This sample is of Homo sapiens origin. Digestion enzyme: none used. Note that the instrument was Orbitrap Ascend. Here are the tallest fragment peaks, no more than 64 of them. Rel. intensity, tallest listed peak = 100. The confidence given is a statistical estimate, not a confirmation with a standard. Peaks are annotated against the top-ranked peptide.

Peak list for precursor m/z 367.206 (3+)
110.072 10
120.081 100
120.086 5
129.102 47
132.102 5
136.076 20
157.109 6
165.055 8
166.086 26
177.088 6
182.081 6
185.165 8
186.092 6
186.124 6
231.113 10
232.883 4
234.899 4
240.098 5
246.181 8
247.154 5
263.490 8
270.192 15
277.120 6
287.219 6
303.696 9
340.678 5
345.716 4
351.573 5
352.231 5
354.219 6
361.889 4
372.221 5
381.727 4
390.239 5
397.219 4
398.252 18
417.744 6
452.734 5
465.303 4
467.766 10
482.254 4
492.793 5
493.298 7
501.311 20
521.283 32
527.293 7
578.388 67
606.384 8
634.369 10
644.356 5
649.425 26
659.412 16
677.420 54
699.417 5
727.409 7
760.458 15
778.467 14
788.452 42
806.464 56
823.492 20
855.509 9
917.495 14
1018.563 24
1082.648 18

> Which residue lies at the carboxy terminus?
Residue: phenylalanine (F).

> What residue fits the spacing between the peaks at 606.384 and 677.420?
They sit 71.036 apart, and that matches alanine (A) (residue mass 71.037).

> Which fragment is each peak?
imm(H): 110.072
imm(F): 120.081
y1: 166.086
b4++: 247.154
y2-NH3: 277.120
b5++: 303.696
a4: 465.303
b8++: 467.766
b4: 493.298
a5: 578.388
b5: 606.384
a6: 649.425
b6-H2O: 659.412
b6: 677.420
a7: 778.467
b7-H2O: 788.452
b7: 806.464
b8-NH3: 917.495

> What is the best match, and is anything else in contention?
  AKRHLAEQF (prob. 99%)